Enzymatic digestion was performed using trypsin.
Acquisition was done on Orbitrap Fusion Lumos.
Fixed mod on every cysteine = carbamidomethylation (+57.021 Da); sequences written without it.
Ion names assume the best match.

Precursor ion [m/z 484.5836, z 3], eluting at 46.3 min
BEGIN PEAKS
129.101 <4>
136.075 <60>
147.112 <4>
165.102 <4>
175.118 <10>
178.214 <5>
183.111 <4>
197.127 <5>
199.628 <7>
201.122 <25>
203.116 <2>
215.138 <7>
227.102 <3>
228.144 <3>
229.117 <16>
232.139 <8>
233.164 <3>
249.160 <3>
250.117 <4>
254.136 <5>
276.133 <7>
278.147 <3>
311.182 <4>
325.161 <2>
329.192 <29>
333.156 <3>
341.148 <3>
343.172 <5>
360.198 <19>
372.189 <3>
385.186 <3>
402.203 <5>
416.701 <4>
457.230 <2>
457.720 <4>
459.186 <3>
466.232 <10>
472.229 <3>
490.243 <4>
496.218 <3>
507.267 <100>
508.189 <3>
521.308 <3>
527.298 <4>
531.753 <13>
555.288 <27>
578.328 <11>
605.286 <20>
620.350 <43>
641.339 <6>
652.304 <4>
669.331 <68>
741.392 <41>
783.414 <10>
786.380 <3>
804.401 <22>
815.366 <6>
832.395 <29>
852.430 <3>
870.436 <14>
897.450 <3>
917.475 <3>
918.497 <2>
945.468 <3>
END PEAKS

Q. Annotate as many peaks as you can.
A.
ion	m/z
y(1)	175.12
y(2)	232.14
y(3)	360.20
y(4)	507.27
y(4)++	254.14
y(5)	620.35
y(6)	783.41
y(7)	897.45
b(2)	228.14
b(3)	329.19
b(3)++	165.10
b(5)	555.29
b(5)++	278.15
b(6)	669.33
b(7)	832.40
b(7)++	416.70
b(8)	945.47
y(3)-NH3	343.17
y(4)-NH3	490.24
b(3)-H2O	311.18
b(6)-NH3	652.30
b(7)-NH3	815.37
a(6)	641.34
a(7)	804.40
internal-PE	227.10
internal-FQ	276.13
internal-FQG	333.16
immonium Y	136.08

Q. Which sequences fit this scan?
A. RATPENYLFQGR
Estimated confidence: high, 99%
Other contenders: none found

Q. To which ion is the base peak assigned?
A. The ion at m/z 507.267 is y(4), corresponding to the last 4 residues (FQGR), charge 1+.

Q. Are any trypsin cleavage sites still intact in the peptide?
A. The chain stayed uncut after R1, which makes 1.

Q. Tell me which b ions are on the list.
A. b2, b3, b5, b6, b7 and b8.

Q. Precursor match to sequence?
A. The error is -1.9 ppm, given a calculated m/z of 484.5845.